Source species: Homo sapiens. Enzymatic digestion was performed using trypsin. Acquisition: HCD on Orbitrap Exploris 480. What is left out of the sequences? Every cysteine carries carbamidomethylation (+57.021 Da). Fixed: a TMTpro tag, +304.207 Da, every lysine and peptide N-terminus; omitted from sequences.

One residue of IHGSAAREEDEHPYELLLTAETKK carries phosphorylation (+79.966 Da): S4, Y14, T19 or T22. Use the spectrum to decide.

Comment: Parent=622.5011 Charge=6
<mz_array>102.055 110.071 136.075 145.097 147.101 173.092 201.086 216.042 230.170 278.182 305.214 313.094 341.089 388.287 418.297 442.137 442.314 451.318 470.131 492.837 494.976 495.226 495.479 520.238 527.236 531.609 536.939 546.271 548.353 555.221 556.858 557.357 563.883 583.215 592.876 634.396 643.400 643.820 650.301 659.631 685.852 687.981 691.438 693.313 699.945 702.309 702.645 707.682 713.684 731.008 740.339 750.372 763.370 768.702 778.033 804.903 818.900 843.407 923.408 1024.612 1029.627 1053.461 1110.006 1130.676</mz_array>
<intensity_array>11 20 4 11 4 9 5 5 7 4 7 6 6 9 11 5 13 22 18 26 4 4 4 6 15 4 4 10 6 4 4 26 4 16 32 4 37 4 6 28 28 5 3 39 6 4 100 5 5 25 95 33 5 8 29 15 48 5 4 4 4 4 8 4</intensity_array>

Supporting ion data: y6^2 at 643.400, b15^3 at 702.645 and b16^3 at 740.339. Fit: Y14, not T19. Ion(s) y6^2 at 643.400, b15^3 at 702.645 and b16^3 at 740.339: match for Y14, no match for T22. The ions b10^2 at 685.852, b11^2 at 750.372 and b12^2 at 818.900 fit Y14 and not S4. Site = Y14; peptide = IHGSAAREEDEHPY[Phospho]ELLLTAETKK.

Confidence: very strong, 99%
Interpreted peaks: b15^3 702.645, b16^3 740.339, b12^2 818.900, y6^2 643.400, b11^2 750.372, y5^2 592.876, b17^3 778.033, b14^3 659.631, b10^2 685.852, y4^2 557.357, y3^2 492.837, y1 451.318, imm H 110.071, PY[Phospho]E internal 470.131, PY[Phospho]EL internal 583.215, y2^2 442.314, TA-CO internal 145.097, b1 418.297, imm E 102.055, b12^3 546.271, TA internal 173.092, b16^2 1110.006, tag ion 305.214, y4-H2O^2 548.353, y7^2 699.945, PY[Phospho] internal 341.089, PY[Phospho]-CO internal 313.094, AE internal 201.086, imm Y(ph) 216.042, y6-H2O^2 634.396, imm Y 136.075, b15^2 1053.461, b2^2 278.182